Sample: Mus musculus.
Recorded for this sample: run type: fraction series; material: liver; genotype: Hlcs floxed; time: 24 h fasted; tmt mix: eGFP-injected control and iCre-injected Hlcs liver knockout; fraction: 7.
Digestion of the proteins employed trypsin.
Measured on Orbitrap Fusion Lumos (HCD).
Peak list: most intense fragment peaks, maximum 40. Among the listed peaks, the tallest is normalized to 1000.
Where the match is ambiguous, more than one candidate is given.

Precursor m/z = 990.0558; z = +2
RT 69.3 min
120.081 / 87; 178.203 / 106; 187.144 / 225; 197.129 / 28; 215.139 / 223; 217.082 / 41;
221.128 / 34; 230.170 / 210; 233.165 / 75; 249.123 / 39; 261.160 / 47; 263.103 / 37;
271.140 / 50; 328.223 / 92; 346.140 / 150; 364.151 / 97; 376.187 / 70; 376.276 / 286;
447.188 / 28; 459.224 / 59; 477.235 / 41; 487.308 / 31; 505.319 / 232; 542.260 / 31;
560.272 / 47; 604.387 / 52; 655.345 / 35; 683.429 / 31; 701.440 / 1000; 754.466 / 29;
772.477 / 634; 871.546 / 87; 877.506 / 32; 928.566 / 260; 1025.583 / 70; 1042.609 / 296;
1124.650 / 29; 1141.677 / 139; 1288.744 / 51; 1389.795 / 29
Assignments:
* 376.276 = y1
* 505.319 = y2
* 604.387 = y3
* 701.440 = y4
* 772.477 = y5
* 871.546 = y6
* 928.566 = y7
* 1042.609 = y8
* 1141.677 = y9
* 1288.744 = y10
* 1389.795 = y11
* 215.139 = b2
* 328.223 = b3
* 487.308 = y2-H2O
* 683.429 = y4-H2O
* 754.466 = y5-H2O
* 1025.583 = y8-NH3
* 1124.650 = y9-NH3
* 197.129 = b2-H2O
* 187.144 = a2
* 217.082 = internal DT
* 221.128 = internal TF-CO
* 233.165 = internal LF-CO
* 249.123 = internal TF
* 261.160 = internal LF
* 263.103 = internal FD
* 271.140 = internal VNG
* 346.140 = internal FDT-H2O
* 364.151 = internal FDT
* 376.187 = internal LFD
* 477.235 = internal LFDT
* 120.081 = immonium F
* 230.170 = intact tag
Proposed peptide: TILFDTFVNGVAPVEK(+229.16)
Estimated probability: 99%
Formula: C90[13C]4H148N19[15N]O26; Error: -0.4 ppm; Explained intensity: 93%; Bond coverage: 13 of 15; Protein's organism: Mus musculus; Precursor neutral mass: 1978.097 Da; Order not fixed by the main ion series: T1-I2, F4-D5